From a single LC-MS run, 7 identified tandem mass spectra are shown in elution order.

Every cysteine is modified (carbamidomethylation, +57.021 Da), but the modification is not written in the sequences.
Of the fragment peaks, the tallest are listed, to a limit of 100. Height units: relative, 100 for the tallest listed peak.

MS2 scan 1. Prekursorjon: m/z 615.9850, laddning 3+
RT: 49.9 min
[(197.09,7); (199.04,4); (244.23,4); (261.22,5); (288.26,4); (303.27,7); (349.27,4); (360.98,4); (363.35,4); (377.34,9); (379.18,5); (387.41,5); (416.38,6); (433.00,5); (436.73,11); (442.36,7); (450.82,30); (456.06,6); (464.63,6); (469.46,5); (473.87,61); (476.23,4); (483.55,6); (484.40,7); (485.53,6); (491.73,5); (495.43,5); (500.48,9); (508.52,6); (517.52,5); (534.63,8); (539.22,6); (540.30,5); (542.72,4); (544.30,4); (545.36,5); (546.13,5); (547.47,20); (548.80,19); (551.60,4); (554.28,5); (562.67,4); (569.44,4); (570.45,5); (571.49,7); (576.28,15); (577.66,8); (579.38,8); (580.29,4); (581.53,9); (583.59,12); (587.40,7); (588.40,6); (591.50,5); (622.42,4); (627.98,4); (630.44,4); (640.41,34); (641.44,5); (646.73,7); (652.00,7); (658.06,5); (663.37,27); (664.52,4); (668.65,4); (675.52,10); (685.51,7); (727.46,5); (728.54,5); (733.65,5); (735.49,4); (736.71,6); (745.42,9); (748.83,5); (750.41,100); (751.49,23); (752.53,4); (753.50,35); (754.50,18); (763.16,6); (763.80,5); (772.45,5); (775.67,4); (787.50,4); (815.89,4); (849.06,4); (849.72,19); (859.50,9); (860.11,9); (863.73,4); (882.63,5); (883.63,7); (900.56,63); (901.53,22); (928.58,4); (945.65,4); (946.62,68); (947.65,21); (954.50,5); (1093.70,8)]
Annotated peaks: [(303.27, "y2"), (416.38, "y3"), (576.28, "y4"), (663.37, "y5"), (750.41, "y6"), (946.62, "y8"), (473.87, "y8^2+"), (1093.70, "y9"), (547.47, "y9^2+"), (859.50, "y14^2+"), (640.41, "b5"), (753.50, "b6"), (377.34, "b6^2+"), (900.56, "b7"), (450.82, "b7^2+"), (548.80, "b9^2+"), (772.45, "b13^2+"), (622.42, "b5-18"), (735.49, "b6-18"), (583.59, "b10-18^2+"), (641.44, "b5 iso1"), (664.52, "y5 iso1"), (751.49, "y6 iso1"), (754.50, "b6 iso1"), (901.53, "b7 iso1"), (947.65, "y8 iso1")]
Peptide candidates: {"KSTWHIFPVSSCIQR": "near certain"}
Calculated monoisotopic mass: 1844.9356 Da; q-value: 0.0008

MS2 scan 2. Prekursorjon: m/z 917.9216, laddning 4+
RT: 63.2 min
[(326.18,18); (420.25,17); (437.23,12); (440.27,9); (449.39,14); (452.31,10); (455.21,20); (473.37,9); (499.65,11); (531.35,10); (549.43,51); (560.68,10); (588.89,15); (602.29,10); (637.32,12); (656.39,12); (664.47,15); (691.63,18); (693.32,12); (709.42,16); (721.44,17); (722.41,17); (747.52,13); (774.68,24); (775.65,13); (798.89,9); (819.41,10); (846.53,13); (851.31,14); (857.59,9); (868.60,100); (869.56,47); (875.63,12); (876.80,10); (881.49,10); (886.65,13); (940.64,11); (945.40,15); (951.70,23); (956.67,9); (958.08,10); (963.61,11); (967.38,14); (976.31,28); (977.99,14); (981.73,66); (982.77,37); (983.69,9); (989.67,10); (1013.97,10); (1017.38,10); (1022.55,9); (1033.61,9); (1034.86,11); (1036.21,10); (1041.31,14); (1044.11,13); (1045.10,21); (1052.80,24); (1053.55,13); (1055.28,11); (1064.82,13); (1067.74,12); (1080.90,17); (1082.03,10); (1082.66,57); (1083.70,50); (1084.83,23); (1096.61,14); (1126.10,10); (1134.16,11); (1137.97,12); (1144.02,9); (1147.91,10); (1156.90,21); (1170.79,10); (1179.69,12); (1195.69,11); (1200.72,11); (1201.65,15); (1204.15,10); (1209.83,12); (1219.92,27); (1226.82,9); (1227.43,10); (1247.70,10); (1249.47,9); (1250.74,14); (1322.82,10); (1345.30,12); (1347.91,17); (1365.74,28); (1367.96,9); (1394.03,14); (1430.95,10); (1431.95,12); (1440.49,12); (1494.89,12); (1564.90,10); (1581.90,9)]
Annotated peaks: [(420.25, "y3"), (549.43, "y4"), (664.47, "y5"), (721.44, "y6"), (868.60, "y7"), (981.73, "y8"), (1082.66, "y9"), (1219.92, "y10"), (940.64, "y16^2+"), (976.31, "y17^2+"), (473.37, "b4"), (691.63, "b6"), (1179.69, "b10"), (1250.74, "b11"), (1365.74, "b12"), (1494.89, "b13"), (1581.90, "b14"), (963.61, "y8-18"), (1564.90, "b14-17"), (869.56, "y7 iso1"), (982.77, "y8 iso1")]
Peptide candidates: {"ELTEFAKTCVADESHAGCDKSLHTLFGDELCK": "near certain"}
Calculated monoisotopic mass: 3667.6593 Da; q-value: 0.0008

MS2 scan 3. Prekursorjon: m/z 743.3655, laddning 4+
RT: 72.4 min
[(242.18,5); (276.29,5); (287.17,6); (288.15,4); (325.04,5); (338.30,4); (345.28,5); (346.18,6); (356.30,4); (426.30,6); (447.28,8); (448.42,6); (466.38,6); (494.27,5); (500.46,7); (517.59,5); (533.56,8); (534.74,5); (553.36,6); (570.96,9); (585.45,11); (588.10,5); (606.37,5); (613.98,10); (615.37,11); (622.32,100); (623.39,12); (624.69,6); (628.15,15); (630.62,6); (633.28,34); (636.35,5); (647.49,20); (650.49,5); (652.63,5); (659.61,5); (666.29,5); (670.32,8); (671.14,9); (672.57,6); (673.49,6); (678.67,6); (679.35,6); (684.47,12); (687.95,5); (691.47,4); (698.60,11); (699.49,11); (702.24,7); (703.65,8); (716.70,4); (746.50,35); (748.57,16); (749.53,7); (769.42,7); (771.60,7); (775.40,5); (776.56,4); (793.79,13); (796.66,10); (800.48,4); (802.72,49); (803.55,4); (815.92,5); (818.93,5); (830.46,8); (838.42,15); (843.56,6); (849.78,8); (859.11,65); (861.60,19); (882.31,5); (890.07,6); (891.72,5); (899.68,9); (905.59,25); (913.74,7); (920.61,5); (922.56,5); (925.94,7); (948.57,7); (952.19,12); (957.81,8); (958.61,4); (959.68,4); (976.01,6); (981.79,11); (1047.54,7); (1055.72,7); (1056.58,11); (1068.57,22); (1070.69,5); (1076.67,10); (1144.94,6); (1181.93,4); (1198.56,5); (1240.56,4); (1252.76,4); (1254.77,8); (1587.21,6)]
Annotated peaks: [(345.28, "y3"), (533.56, "y5"), (647.49, "y6"), (748.57, "y7"), (861.60, "y8"), (1076.67, "y10"), (802.72, "y15^2+"), (859.11, "y16^2+"), (952.19, "y17^2+"), (622.32, "b5"), (905.59, "b8"), (1068.57, "b9"), (1254.77, "b10"), (628.15, "b10^2+"), (684.47, "b11^2+"), (891.72, "b15^2+"), (1055.72, "b18^2+"), (843.56, "y8-18"), (623.39, "b5 iso1"), (749.53, "y7 iso1")]
Peptide candidates: {"KYCGIPGEYWLGNDKISQLTNMGPTK": "near certain"}
Calculated monoisotopic mass: 2969.4415 Da; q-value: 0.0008

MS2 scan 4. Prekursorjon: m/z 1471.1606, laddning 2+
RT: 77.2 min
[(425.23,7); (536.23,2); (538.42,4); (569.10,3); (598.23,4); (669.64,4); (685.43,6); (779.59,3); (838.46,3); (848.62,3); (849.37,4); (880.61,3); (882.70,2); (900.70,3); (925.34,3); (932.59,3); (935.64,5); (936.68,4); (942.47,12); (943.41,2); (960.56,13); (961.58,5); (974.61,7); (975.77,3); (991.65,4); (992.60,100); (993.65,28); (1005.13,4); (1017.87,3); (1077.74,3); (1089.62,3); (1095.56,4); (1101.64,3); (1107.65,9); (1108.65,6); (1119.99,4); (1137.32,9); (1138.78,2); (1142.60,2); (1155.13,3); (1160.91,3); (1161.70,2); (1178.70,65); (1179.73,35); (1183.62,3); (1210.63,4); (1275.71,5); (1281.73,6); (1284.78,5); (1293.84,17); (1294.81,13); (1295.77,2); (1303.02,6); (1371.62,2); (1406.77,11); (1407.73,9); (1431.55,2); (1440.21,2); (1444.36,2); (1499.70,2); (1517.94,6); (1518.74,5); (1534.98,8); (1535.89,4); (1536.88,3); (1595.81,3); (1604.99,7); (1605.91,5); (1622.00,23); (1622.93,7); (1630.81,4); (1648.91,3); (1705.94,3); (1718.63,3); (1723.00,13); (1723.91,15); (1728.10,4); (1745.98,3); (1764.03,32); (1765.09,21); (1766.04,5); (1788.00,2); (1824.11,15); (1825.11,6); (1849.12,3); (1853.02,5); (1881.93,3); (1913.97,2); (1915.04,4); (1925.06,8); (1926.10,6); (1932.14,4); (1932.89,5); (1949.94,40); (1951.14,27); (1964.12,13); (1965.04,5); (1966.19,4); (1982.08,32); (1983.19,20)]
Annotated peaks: [(538.42, "y4"), (685.43, "y5"), (848.62, "y6"), (935.64, "y7"), (992.60, "y8"), (1107.65, "y9"), (1178.70, "y10"), (1406.77, "y12"), (1534.98, "y13"), (1622.00, "y14"), (1723.00, "y15"), (1824.11, "y16"), (1925.06, "y17"), (1982.08, "y18"), (991.65, "y18^2+"), (1137.32, "y20^2+"), (960.56, "b8"), (1648.91, "b15"), (1764.03, "b16"), (1949.94, "b18"), (974.61, "y8-18"), (1089.62, "y9-18"), (1275.71, "y11-18"), (1705.94, "y15-17"), (1964.12, "y18-18"), (779.59, "b7-18"), (942.47, "b8-18"), (1101.64, "b10-17"), (1630.81, "b15-18"), (1745.98, "b16-18"), (932.59, "a8"), (1293.84, "y11 or y23-18^2+"), (936.68, "y7 iso1"), (943.41, "b8-18 iso1"), (961.58, "b8 iso1"), (975.77, "y8-18 iso1"), (993.65, "y8 iso1"), (1108.65, "y9 iso1"), (1179.73, "y10 iso1"), (1622.93, "y14 iso1"), (1723.91, "y15 iso1"), (1765.09, "b16 iso1"), (1825.11, "y16 iso1"), (1926.10, "y17 iso1"), (1951.14, "b18 iso1"), (1983.19, "y18 iso1")]
Peptide candidates: {"(-17.03)-QPESEDKYGTTTSQLDADGSYFLYSR": "near certain"}
Calculated monoisotopic mass: 2940.2937 Da; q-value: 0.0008

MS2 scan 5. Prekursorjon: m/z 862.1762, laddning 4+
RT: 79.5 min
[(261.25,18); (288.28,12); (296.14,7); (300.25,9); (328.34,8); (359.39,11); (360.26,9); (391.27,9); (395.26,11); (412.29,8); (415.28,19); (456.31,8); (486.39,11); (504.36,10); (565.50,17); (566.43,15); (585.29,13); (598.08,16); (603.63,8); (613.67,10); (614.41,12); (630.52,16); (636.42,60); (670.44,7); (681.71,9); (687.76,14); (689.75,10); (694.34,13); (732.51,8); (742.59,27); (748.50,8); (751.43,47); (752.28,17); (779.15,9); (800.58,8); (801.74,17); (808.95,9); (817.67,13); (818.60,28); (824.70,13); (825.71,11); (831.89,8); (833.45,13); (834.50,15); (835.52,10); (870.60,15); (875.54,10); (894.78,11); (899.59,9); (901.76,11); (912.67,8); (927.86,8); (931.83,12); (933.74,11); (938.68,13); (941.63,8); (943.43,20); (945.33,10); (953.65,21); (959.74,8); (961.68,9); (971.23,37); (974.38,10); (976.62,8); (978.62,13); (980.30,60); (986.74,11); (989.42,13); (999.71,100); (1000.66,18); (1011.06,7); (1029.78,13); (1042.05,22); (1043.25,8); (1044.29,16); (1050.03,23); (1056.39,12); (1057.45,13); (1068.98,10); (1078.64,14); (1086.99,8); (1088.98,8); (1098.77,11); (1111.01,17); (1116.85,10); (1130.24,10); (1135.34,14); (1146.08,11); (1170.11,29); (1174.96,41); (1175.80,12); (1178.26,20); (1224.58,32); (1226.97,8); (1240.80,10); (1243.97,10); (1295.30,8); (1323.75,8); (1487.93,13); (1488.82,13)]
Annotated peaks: [(395.26, "y3"), (565.50, "y5"), (636.42, "y6"), (751.43, "y7"), (999.71, "y9"), (1098.77, "y10"), (931.83, "y18^2+"), (980.30, "y19^2+"), (687.76, "y20^3+"), (300.25, "b2"), (415.28, "b3"), (742.59, "b6"), (870.60, "b7"), (941.63, "b8"), (1487.93, "b13"), (1174.96, "b22^2+"), (1224.58, "b23^2+"), (971.23, "y19-18^2+ or b18^2+"), (1111.01, "y21^2+ or b20^2+"), (752.28, "y7 iso1"), (1000.66, "y9 iso1"), (1488.82, "b13 iso1")]
Peptide candidates: {"IWDVVEKADIGCTPGSGRDYAGVFTDAGLTFK": "near certain"}
Calculated monoisotopic mass: 3444.6660 Da; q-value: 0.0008

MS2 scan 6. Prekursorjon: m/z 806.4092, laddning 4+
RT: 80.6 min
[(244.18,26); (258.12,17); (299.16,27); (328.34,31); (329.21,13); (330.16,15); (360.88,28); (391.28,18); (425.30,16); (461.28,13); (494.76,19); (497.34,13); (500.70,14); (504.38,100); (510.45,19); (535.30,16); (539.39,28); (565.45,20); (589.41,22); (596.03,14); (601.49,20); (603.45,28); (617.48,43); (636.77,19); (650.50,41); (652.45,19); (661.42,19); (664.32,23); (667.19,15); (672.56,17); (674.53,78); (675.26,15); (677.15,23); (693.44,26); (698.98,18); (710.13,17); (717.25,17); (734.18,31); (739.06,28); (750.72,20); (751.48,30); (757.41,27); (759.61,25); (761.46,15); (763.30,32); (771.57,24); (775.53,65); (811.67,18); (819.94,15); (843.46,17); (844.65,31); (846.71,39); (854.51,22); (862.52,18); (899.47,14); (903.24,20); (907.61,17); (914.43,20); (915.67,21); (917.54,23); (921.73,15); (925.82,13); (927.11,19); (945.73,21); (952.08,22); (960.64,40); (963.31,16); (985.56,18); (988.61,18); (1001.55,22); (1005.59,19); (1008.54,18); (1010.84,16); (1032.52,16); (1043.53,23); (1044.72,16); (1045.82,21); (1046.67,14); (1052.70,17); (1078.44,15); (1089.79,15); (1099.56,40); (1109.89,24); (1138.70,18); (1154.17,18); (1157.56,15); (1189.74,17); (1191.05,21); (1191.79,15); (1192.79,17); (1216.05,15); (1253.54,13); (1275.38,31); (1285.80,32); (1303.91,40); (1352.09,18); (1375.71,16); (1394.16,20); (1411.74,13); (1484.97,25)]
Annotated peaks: [(504.38, "y4"), (617.48, "y5"), (674.53, "y6"), (775.53, "y7"), (846.71, "y8"), (917.54, "y9"), (988.61, "y10"), (1045.82, "y11"), (903.24, "y18^2+"), (960.64, "y19^2+"), (1052.70, "y21^2+"), (328.34, "b3"), (596.03, "b12^2+"), (652.45, "b13^2+"), (710.13, "b14^2+"), (759.61, "b15^2+"), (1089.79, "b21^2+"), (1275.38, "b26^2+"), (844.65, "y17-18^2+"), (510.45, "b5-18"), (1285.80, "b13-18"), (1303.91, "b27^2+ or b13"), (1046.67, "y11 iso1")]
Peptide candidates: {"DLVVTQVVHGAALDVDEEGTEGAAATGISIER": "near certain"}
Calculated monoisotopic mass: 3221.6052 Da; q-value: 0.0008; Source protein: Uncharacterized protein (LOC101116892, A0AC11BCX1); Position in protein: 404-435

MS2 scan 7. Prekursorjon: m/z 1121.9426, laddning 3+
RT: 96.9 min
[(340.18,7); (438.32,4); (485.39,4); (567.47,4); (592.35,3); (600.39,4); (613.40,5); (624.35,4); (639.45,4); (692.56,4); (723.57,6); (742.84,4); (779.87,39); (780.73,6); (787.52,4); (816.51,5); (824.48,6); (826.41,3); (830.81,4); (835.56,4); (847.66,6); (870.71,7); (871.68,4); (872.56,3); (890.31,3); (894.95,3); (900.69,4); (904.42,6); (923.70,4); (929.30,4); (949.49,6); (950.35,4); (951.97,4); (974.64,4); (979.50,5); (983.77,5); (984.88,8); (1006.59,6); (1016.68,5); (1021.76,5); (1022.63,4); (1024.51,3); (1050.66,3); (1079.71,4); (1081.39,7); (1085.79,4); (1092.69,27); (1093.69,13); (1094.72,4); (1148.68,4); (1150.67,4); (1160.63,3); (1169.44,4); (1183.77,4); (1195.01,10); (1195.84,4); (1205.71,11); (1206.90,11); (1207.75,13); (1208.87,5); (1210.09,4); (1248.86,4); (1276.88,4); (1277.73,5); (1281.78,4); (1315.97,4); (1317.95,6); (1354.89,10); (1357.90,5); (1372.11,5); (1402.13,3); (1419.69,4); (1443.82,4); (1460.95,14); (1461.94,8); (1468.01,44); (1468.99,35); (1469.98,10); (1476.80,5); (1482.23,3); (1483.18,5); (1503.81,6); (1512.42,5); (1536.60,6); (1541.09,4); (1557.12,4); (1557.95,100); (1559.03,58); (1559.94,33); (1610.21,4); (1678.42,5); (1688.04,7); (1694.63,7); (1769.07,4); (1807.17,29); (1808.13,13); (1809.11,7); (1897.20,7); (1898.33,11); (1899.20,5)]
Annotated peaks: [(1092.69, "y9"), (1205.71, "y10"), (1276.88, "y11"), (1460.95, "y13"), (1557.95, "y14"), (779.87, "y14^2+"), (900.69, "y16^2+"), (1897.20, "y17"), (485.39, "b4"), (1207.75, "b11"), (1354.89, "b12"), (1468.01, "b13"), (847.66, "b15^2+"), (1807.17, "b16"), (1093.69, "y9 iso1"), (1208.87, "b11 iso1"), (1461.94, "y13 iso1"), (1468.99, "b13 iso1"), (1559.03, "y14 iso1"), (1808.13, "b16 iso1")]
Peptide candidates: {"WSPNPDKGLLVFLPELPPSALPTEFAWTIK": "very likely"}
Calculated monoisotopic mass: 3362.7955 Da; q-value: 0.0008; Source protein: Alpha-L-fucosidase 1 (FUCA1, A0AC11BM53); Position in protein: 453-482

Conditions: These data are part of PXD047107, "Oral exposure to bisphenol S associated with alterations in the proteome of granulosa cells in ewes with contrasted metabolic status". Sample origin: Ovis aries. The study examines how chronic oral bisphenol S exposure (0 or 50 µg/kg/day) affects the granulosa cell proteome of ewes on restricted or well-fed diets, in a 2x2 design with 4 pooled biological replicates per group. Sample conditions: strain: Ile-de-France; material: granulosa cells from preovulatory follicles; fraction: gel band 2. The protease used was trypsin. The data come from LTQ Orbitrap Velos. Fragment tolerance: 0.5 m/z.